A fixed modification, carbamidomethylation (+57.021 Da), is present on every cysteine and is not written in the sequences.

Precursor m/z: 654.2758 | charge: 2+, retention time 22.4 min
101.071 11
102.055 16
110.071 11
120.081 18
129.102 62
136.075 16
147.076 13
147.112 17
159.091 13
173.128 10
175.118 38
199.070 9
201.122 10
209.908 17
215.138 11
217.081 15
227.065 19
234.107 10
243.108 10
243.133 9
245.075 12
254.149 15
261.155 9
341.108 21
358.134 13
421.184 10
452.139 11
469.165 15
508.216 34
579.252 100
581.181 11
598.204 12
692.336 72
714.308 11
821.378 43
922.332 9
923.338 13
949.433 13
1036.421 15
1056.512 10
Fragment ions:
101.07: imm Q
102.06: a1
175.12: y1
215.14: int. EI-28
217.08: a2
227.07: b2-18
243.11: int. NQ
243.13: int. EI
245.08: b2
341.11: b3-18
358.13: int. DNQ
421.18: y3
469.17: b4-18
508.22: y4
579.25: y5
598.20: b5-18
692.34: y6
821.38: y7
949.43: y8
Proposed peptide: EDNQEIASMDR [99%]
Formula: C50H82N16O23S; Theoretical neutral mass: 1306.5459 Da; Precursor error: -6.8 ppm; Cleavages seen: 8 of 10; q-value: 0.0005; Protein: Intraflagellar transport protein 74 homolog (LOC116293061, A0A6P8HMR9); Protein positions: 293-303; Observed mass: 1306.537 Da

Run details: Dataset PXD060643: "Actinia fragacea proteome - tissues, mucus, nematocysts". Organism of origin: Actinia fragacea. Conditions of this sample: extract: SDT buffer protein extract, trypsin digest. Proteins were cut into peptides with trypsin. The fragmentation method was HCD, and the measurements were made on Q Exactive HF.